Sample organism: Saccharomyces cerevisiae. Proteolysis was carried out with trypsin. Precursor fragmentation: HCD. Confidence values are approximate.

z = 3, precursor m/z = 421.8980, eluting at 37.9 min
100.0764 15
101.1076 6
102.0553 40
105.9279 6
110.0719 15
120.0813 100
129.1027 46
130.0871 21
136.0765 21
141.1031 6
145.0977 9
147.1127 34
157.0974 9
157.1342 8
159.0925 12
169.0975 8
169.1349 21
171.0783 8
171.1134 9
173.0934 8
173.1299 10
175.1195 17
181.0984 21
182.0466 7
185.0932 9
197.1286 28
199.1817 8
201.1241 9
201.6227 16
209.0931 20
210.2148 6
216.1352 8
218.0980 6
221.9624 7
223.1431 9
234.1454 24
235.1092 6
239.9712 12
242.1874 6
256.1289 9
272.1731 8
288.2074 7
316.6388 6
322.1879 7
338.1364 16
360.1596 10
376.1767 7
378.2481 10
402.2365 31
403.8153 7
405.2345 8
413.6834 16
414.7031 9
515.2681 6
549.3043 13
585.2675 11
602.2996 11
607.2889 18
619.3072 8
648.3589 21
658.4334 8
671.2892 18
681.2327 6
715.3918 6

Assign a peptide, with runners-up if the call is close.
KNPDFIFPASK (prob. 99%)

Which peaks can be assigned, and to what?
ion	m/z
y1	147.1127
y2	234.1454
y4	402.2365
y4++	201.6227
y5	549.3043
y7++	405.2345
b5	602.2996
y1-H2O	129.1027
y1-NH3	130.0871
y2-H2O	216.1352
b3-H2O	322.1879
b5-NH3	585.2675
a1	101.1076
PAS internal	256.1289
PDF internal	360.1596
imm. F	120.0813

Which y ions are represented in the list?
y1, y2, y4, y5 and y7.

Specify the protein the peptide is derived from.
Methionine--tRNA ligase, mitochondrial (MSM1, P22438), residues 194 to 204.

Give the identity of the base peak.
The annotation at m/z 120.0813 is imm. F, which stands for the immonium ion of phenylalanine.

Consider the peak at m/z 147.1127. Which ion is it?
The signal at m/z 147.1127 is annotated y1: the last residue (K), charge 1+.